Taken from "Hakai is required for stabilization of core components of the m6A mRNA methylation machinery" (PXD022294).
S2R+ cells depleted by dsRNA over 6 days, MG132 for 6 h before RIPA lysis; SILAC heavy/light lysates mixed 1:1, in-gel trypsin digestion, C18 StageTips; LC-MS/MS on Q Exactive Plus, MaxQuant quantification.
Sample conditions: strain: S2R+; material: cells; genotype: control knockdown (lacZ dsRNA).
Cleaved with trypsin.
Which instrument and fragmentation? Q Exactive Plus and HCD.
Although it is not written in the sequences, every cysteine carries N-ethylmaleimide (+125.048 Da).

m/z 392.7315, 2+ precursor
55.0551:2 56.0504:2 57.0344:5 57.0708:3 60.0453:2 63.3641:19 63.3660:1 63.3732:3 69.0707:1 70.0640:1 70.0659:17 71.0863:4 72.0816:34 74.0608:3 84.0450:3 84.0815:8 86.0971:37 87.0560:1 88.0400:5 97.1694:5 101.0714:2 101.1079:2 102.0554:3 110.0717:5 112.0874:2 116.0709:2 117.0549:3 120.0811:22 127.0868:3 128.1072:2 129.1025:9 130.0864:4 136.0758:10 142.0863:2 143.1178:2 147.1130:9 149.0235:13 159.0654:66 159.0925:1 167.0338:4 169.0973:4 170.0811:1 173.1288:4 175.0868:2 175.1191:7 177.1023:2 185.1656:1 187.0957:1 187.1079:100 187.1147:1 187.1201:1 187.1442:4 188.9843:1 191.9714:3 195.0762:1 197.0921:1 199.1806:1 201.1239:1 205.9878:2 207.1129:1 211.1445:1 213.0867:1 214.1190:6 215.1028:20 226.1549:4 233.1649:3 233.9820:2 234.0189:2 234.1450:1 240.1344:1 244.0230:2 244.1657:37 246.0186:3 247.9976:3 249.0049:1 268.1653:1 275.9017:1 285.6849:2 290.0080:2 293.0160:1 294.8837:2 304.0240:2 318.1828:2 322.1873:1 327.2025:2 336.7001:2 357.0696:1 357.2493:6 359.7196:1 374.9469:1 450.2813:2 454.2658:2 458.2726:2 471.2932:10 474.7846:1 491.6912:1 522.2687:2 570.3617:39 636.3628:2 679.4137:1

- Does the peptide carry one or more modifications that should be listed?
  No modifications to list.

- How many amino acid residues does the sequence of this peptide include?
  7 amino acid residues.

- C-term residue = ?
  Lysine, K.

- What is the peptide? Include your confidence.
  DVVNLPK [98%]

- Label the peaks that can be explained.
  {"70.0659": "P immonium", "72.0816": "V immonium", "84.0815": "K-NH3 immonium", "86.0971": "L/I immonium", "87.0560": "N immonium", "88.0400": "a1", "101.1079": "K immonium", "129.1025": "y1-H2O", "130.0864": "y1-NH3", "147.1130": "y1", "187.1079": "a2", "197.0921": "b2-H2O", "211.1445": "internal LP", "214.1190": "internal VN", "215.1028": "b2", "226.1549": "y2-H2O", "244.1657": "y2", "285.6849": "y5++", "327.2025": "internal VNL", "357.2493": "y3", "454.2658": "y4-NH3", "471.2932": "y4", "570.3617": "y5"}